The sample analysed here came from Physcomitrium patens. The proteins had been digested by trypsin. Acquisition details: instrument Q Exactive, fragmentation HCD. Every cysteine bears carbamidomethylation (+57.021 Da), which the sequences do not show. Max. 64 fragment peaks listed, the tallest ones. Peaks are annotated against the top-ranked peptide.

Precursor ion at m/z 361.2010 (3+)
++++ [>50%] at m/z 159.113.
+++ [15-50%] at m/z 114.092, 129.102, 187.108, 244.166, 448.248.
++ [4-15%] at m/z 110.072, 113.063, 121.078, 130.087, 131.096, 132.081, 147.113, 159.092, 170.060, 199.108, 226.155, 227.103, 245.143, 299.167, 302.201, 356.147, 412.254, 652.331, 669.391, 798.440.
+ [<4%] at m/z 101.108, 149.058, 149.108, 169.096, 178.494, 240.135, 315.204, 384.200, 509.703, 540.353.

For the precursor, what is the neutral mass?
Using (m/z − 1.00728) × 3, the mass is 1080.581 Da.

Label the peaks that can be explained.
147.11 → y1 +K
244.17 → y2 +P
315.20 → y3 +A
412.25 → y4 +P
540.35 → y5 +K
669.39 → y6 +E
798.44 → y7 +E
448.25 → y8^2 +P
299.17 → y8^3
187.11 → b2 +SV
384.20 → b7^2
129.10 → y1-H2O
130.09 → y1-NH3
226.16 → y2-H2O
169.10 → b2-H2O
652.33 → b6-H2O
159.11 → a2
199.11 → int(PE-CO)
227.10 → int(PE)
356.15 → int(PEE)
101.11 → imm. K

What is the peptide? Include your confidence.
SVPEEKPAPK (99%)